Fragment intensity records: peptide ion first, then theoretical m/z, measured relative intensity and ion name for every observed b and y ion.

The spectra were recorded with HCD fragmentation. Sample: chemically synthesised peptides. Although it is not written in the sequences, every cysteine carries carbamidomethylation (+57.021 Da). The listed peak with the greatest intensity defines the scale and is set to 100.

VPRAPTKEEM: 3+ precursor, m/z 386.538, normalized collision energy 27
- 150.058  5.0 y1
- 279.101  1.0 y2
- 424.267  1.0 b4
- 481.242  3.0 y8 2+
- 504.777  2.0 b9 2+
- 529.769  100.0 y9 2+
- 536.238  1.0 y4
- 637.286  1.0 y5

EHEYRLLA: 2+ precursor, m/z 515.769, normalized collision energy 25
- 203.139  8.0 y2
- 267.109  51.0 b2
- 358.162  1.0 b5 2+
- 396.151  15.0 b3
- 414.704  13.0 b6 2+
- 451.248  57.0 y7 2+
- 471.246  45.0 b7 2+
- 472.324  13.0 y4
- 559.215  1.0 b4
- 635.388  43.0 y5
- 715.316  2.0 b5
- 764.430  100.0 y6
- 828.400  5.0 b6
- 901.489  1.0 y7
- 941.484  2.0 b7

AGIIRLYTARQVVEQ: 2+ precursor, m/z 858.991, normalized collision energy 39
- 129.066  27.4 b2
- 147.076  35.3 y1
- 242.150  100.0 b3
- 276.119  3.9 y2
- 355.234  13.7 b4
- 511.335  43.1 b5
- 558.338  70.6 b10 2+
- 622.367  21.6 b11 2+
- 624.419  9.8 b6
- 671.901  9.8 b12 2+
- 681.878  5.9 y11 2+
- 721.436  7.8 b13 2+
- 738.420  7.8 y12 2+
- 758.416  9.8 y6
- 785.957  27.4 b14 2+
- 787.482  35.3 b7
- 794.962  7.8 y13 2+
- 823.473  3.9 y14 2+
- 829.453  17.7 y7
- 888.530  27.4 b8
- 930.500  29.4 y8
- 959.567  29.4 b9
- 1093.564  54.9 y9
- 1115.668  13.7 b10
- 1206.648  62.7 y10

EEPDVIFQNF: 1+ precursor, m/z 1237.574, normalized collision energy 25
- 166.086  3.0 y1
- 259.092  4.0 b2
- 280.129  18.0 y2
- 408.188  20.0 y3
- 471.172  6.0 b4
- 555.256  54.0 y4
- 570.241  65.0 b5
- 668.340  26.0 y5
- 683.325  100.0 b6
- 767.409  6.0 y6
- 830.393  58.0 b7
- 958.452  51.0 b8
- 979.488  96.0 y8
- 1072.495  23.0 b9

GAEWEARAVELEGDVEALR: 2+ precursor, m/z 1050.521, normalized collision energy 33
- 175.119  63.0 y1
- 258.108  6.0 b3
- 288.203  11.0 y2
- 359.240  32.0 y3
- 444.188  3.0 b4
- 488.283  4.0 y4
- 587.351  100.0 y5
- 671.325  4.0 b12 2+
- 728.891  3.0 y13 2+
- 759.400  39.0 y7
- 764.410  59.0 y14 2+
- 800.369  10.0 b7
- 828.931  3.0 y15 2+
- 871.406  5.0 b8
- 888.442  10.0 y8
- 921.971  53.0 y16 2+
- 970.474  13.0 b9
- 986.492  20.0 y17 2+
- 1001.526  32.0 y9
- 1099.517  28.0 b10
- 1130.569  16.0 y10
- 1212.601  4.0 b11
- 1229.637  13.0 y11
- 1300.674  24.0 y12
- 1341.643  23.0 b12
- 1513.692  45.0 b14
- 1741.803  4.0 b16

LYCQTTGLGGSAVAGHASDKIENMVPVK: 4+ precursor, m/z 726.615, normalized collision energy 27
- 147.113  20.0 y1
- 277.155  40.0 b2
- 343.234  40.0 y3
- 437.185  26.7 b3
- 565.244  13.3 b4
- 589.314  13.3 y17 3+
- 618.324  13.3 y18 3+
- 637.332  13.3 y19 3+
- 656.339  40.0 y20 3+
- 665.855  13.3 y12 2+
- 713.041  33.3 y22 3+
- 734.385  13.3 y13 2+
- 746.723  26.7 y23 3+
- 762.896  40.0 y14 2+
- 780.406  46.7 y24 3+
- 798.414  53.3 y15 2+
- 816.428  13.3 y7
- 823.092  13.3 y25 3+
- 824.361  13.3 b7
- 847.948  26.7 y16 2+
- 876.435  60.0 y26 3+
- 883.467  33.3 y17 2+
- 926.983  26.7 y18 2+
- 937.445  13.3 b8
- 955.494  33.3 y19 2+
- 984.004  100.0 y20 2+
- 987.971  6.7 b20 2+
- 1040.546  13.3 y21 2+
- 1069.057  33.3 y22 2+
- 1119.581  20.0 y23 2+
- 1170.105  6.7 y24 2+

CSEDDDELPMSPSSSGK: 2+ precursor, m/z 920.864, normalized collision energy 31
- 204.134  1.0 y2
- 248.070  7.0 b2
- 291.166  3.0 y3
- 377.113  5.0 b3
- 378.198  4.0 y4
- 465.230  3.0 y5
- 492.139  6.0 b4
- 562.283  41.0 y6
- 607.166  6.0 b5
- 649.315  24.0 y7
- 722.193  6.0 b6
- 780.356  5.0 y8
- 851.236  6.0 b7
- 877.408  100.0 y9
- 964.320  2.0 b8
- 990.492  16.0 y10
- 1119.535  4.0 y11
- 1234.562  2.0 y12
- 1349.589  1.0 y13
- 1464.616  4.0 y14
- 1593.658  1.0 y15